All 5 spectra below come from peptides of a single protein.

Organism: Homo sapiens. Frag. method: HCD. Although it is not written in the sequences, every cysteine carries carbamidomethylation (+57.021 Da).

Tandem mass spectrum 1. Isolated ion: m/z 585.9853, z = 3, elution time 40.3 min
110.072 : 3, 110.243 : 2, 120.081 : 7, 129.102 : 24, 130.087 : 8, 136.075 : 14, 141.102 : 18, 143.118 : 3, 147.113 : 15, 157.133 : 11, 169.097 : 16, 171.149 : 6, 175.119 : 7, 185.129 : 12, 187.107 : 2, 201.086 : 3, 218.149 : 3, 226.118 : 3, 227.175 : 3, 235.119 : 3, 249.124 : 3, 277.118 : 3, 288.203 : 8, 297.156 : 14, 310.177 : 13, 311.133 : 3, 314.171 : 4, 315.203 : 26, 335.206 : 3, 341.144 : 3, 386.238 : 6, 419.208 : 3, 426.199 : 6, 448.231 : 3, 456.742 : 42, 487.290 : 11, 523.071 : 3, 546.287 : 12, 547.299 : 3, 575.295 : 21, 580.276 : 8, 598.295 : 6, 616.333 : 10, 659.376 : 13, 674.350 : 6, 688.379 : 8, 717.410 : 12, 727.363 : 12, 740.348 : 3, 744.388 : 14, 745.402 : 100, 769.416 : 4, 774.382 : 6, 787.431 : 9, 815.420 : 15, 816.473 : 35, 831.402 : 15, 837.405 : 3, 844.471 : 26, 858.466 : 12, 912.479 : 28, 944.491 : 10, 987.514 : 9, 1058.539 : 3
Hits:
1. RLSSMLGVPAQETAPAK [99%]
Assigned peaks: 745.402 = b7, 456.742 = y9(2+), 816.473 = a8, 912.479 = y9, 844.471 = b8, 315.203 = y3, 129.102 = y1-H2O, 575.295 = b5, 141.102 = int(PA-CO), 169.097 = int(PA), 815.420 = y8, 147.113 = y1, 297.156 = int(PAQ), 744.388 = y7, 727.363 = y7-NH3, 717.410 = a7, 487.290 = y5, 616.333 = y6, 130.087 = y1-NH3, 688.379 = b6, 426.199 = int(PAQE), 386.238 = y4, 547.299 = a5, 448.231 = y9-NH3(2+), 218.149 = y2

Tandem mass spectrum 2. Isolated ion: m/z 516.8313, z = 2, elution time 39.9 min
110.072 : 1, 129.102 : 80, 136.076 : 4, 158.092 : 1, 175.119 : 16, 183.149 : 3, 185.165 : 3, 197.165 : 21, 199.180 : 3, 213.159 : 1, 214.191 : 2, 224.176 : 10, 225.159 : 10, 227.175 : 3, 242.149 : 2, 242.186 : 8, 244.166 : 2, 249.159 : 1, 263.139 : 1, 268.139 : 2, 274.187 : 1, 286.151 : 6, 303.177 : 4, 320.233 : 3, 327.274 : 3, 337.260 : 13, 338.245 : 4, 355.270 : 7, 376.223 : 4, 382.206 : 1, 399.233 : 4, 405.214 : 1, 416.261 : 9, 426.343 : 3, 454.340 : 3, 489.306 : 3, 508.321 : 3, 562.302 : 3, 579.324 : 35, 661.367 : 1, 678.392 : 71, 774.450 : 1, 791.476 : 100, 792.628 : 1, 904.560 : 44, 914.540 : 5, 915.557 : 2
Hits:
1. KLIVYLQR [99%]
Assigned peaks: 791.476 = y6, 678.392 = y5, 904.560 = y7, 579.324 = y4, 175.119 = y1, 337.260 = b3-H2O, 225.159 = b2-NH3, 224.176 = b2-H2O, 416.261 = y3, 242.186 = b2, 355.270 = b3, 286.151 = y2-NH3, 376.223 = int(IVY), 399.233 = y3-NH3, 338.245 = b3-NH3, 303.177 = y2, 136.076 = imm. Y, 199.180 = int(LI-CO), 327.274 = a3, 489.306 = int(LIVY), 227.175 = int(LI), 562.302 = y4-NH3, 185.165 = int(IV-CO), 426.343 = a4, 454.340 = b4, 508.321 = precursor-NH3(2+), 242.149 = int(LQ), 214.191 = a2, 263.139 = int(VY), 213.159 = int(IV), 405.214 = int(YLQ), 774.450 = y6-NH3, 158.092 = y1-NH3, 661.367 = y5-NH3

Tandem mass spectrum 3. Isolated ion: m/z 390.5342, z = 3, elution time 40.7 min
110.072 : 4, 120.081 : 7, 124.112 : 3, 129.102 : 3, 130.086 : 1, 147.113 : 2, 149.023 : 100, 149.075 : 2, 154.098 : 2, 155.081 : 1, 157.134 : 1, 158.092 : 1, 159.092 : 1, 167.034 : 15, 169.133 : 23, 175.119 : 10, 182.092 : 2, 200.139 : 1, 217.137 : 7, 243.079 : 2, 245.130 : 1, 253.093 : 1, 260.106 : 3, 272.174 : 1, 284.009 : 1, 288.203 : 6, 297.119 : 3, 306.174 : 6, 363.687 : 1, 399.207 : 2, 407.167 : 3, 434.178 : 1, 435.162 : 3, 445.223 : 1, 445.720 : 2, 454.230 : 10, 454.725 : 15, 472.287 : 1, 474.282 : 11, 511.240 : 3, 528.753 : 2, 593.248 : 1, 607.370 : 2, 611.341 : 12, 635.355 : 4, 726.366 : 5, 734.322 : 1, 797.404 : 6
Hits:
1. LMQADHWLR [99%]
Assigned peaks: 454.725 = y7-NH3(2+), 611.341 = y4, 474.282 = y3, 175.119 = y1, 454.230 = y7-H2O(2+), 217.137 = a2, 797.404 = y6, 288.203 = y2, 306.174 = y4(2+), 726.366 = y5, 110.072 = imm. H, 528.753 = y8(2+), 399.207 = y6(2+), 363.687 = y5(2+), 159.092 = imm. W, 158.092 = y1-NH3, 245.130 = b2

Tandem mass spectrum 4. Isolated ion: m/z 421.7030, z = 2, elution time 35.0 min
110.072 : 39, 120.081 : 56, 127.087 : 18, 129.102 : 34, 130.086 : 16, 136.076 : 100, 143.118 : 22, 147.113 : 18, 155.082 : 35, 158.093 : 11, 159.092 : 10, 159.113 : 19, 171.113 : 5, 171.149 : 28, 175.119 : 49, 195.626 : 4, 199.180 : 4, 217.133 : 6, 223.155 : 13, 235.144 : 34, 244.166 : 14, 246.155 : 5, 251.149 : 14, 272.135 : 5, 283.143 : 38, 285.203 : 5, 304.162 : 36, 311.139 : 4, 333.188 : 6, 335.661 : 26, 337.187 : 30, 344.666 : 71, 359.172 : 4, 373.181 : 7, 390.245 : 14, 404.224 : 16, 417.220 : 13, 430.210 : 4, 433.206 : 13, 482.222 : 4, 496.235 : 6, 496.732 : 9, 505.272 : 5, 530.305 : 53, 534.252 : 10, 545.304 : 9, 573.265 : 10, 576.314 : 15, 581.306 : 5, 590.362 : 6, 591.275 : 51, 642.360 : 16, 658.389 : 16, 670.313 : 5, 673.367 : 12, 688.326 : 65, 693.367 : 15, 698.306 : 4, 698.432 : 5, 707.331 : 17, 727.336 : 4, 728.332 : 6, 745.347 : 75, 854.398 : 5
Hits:
1. PGPGTEER [99%]
Assigned peaks: 745.347 = y7, 344.666 = y6(2+), 688.326 = y6, 591.275 = y5, 175.119 = y1, 304.162 = y2, 155.082 = b2, 335.661 = y6-H2O(2+), 127.087 = a2, 433.206 = y3, 158.093 = y1-NH3, 573.265 = y5-H2O, 534.252 = y4, 373.181 = y7(2+), 670.313 = y6-H2O, 727.336 = y7-H2O

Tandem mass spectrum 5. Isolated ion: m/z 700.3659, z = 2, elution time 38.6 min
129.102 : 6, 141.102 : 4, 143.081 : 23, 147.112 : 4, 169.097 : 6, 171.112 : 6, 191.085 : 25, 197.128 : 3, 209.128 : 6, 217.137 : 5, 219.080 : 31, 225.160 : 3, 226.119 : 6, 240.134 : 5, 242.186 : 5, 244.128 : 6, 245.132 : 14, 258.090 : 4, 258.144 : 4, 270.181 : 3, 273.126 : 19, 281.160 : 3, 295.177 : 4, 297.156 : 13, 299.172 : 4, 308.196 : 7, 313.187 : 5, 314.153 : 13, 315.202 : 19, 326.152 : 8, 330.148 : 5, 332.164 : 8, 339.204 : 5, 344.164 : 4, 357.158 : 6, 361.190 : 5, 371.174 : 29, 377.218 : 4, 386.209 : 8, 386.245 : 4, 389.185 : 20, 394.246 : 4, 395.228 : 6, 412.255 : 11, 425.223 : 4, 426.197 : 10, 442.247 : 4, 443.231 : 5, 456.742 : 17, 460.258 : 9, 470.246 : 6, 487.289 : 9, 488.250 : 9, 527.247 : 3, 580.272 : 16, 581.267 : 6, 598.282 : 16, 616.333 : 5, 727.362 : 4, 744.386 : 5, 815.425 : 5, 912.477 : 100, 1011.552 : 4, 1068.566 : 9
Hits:
1. SMLGVPAQETAPAK [99%]
Assigned peaks: 912.477 = y9, 219.080 = b2, 371.174 = b4-H2O, 191.085 = a2, 389.185 = b4, 315.202 = y3, 456.742 = y9(2+), 598.282 = int(PAQETA), 245.132 = int(ML), 314.153 = b3-H2O, 297.156 = int(PAQ), 426.197 = int(PAQE), 460.258 = a5, 488.250 = b5, 487.289 = y5, 1068.566 = y11, 332.164 = b3, 171.112 = int(LG), 169.097 = int(PA), 129.102 = y1-H2O, 470.246 = b5-H2O, 616.333 = y6, 744.386 = y7, 240.134 = int(APA), 815.425 = y8, 361.190 = a4, 217.137 = int(ML-CO), 141.102 = int(PA-CO), 727.362 = y7-NH3, 147.112 = y1, 1011.552 = y10, 197.128 = int(VP), 527.247 = int(PAQET), 270.181 = int(LGV)

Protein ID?
Thiamine-triphosphatase (THTPA, Q9BU02).

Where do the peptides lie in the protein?
PGPGTEER (14-21), LMQADHWLR (47-55), RLSSMLGVPAQETAPAK (177-193), SMLGVPAQETAPAK (180-193), KLIVYLQR (193-200).

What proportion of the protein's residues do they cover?
The sequence coverage is 41 of 230 residues, equal to 18%.